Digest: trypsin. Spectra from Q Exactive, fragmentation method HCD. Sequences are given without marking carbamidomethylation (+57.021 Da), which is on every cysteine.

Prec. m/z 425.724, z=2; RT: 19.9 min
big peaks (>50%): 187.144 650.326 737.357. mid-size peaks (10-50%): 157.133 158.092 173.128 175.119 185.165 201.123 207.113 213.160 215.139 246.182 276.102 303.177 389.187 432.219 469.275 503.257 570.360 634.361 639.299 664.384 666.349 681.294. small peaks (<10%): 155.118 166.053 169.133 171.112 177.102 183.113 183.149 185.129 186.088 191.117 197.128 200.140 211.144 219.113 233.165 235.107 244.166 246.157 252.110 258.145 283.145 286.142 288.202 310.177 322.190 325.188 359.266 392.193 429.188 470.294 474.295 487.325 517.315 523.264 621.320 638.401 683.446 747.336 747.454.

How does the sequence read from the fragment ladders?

Precursor record: m/z 425.724 | charge 2+ | neutral mass 849.433 Da.

Series: y; read from: C-terminus; start: water plus a proton (19.018):
y1 175.119: +156.101 = R
y2 246.157: +71.038 = A
y3 303.177: +57.020 = G
y4 432.219: +129.042 = E
y5 503.257: +71.038 = A
y6 650.326: +147.069 = F
y7 737.357: +87.031 = S
How far from the last y ion to MH+? 113.08 = L/I

The matching peptide is LSFAEGAR; 849.434 Da is its calculated mass. These steps cannot tell L from I.

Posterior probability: 0.99
Fragment assignments: 158.09 = y1-NH3, 173.13 = a2, 175.12 = y1, 183.11 = b2-H2O, 201.12 = b2, 246.16 = y2, 303.18 = y3, 432.22 = y4, 503.26 = y5, 650.33 = y6, 737.36 = y7